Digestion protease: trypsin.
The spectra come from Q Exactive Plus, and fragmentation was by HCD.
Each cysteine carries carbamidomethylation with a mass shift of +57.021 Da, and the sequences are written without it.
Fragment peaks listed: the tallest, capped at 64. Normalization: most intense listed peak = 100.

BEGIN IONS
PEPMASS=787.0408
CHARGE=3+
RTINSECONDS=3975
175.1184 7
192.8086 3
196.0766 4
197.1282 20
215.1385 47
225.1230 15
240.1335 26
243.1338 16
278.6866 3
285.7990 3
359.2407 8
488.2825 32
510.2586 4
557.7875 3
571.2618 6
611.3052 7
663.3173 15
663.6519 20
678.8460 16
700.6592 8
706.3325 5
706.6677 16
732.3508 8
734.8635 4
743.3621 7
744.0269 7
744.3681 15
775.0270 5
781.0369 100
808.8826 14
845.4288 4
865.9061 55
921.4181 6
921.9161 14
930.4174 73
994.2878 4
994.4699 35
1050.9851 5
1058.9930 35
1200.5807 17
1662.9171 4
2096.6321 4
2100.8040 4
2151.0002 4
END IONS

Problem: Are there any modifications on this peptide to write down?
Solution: No reportable modification.

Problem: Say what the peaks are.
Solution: 175.12 = y1; 215.14 = a2; 225.12 = b2-H2O; 243.13 = b2; 359.24 = y3; 488.28 = y4; 571.26 = b9-H2O++; 611.31 = b5-H2O; 663.32 = y16+++; 663.65 = y16+++ iso1; 678.85 = y11++; 706.33 = y17+++; 732.35 = y6; 743.36 = b6; 744.03 = y18+++; 744.37 = y18+++ iso1; 781.04 = p-H2O+++; 808.88 = y13++; 845.43 = y7; 865.91 = y14++; 921.42 = y15-H2O++; 921.92 = y15-NH3++; 930.42 = y15++; 994.47 = y16++; 1058.99 = y17++; 1200.58 = y10

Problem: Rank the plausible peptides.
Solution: ELEKENMERPEELEDELAR
Estimated confidence: confident